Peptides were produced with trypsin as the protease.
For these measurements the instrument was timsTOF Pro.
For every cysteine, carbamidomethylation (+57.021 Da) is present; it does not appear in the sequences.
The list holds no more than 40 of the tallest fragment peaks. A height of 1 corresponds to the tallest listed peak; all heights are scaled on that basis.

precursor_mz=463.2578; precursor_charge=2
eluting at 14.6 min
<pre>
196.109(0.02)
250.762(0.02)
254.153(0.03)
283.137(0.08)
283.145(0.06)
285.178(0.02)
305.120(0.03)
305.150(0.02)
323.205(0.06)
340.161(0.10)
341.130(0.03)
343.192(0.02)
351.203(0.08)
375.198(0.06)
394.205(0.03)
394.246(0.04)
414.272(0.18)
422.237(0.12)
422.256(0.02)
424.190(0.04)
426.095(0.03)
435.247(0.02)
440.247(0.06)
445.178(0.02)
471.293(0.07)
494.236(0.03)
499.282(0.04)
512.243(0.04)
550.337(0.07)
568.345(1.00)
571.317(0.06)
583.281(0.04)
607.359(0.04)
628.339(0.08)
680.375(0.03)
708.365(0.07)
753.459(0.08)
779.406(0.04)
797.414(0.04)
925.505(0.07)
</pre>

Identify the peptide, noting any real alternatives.
GDGKPGPVAK, 99%

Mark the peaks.
414.272: y4; 471.293: y5; 568.345: y6; 753.459: y8; 512.243: b6; 305.150: b7++; 708.365: b8; 779.406: b9; 340.161: b4-H2O; 494.236: b6-H2O; 680.375: a8; 925.505: precursor; 351.203: int(PGPV); 422.237: int(PGPVA)